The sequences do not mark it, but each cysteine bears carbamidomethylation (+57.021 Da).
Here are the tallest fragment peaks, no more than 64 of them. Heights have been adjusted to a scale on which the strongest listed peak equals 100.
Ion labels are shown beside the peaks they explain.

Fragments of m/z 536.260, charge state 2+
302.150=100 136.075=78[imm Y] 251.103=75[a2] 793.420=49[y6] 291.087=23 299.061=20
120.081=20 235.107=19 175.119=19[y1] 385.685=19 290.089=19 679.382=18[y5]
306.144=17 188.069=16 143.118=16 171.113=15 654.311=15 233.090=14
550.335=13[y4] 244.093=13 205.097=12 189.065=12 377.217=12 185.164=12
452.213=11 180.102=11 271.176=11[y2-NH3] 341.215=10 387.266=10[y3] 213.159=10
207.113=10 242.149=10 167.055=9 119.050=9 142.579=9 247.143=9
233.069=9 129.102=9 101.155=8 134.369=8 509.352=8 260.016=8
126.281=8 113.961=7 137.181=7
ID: DYNEYVLR (confidence 0.99)
Mods: none; Calculated mass: 1070.5033 Da; Intensity explained: 33%; Bond coverage: 5 of 7; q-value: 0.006; Neutral mass: 1070.505 Da; Residues whose order the peaks leave open: D1-Y2, V6-L7

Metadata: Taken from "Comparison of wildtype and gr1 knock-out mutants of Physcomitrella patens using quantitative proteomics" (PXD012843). Species of origin: Physcomitrium patens. Sample details: material: protonema; treatment: high light; time: 1 h; mixed genotypes: wild type background (plastid roGFP2 sensor line) and gr1 knockout. Digestion: trypsin. Spectra from Q Exactive, fragmentation method HCD.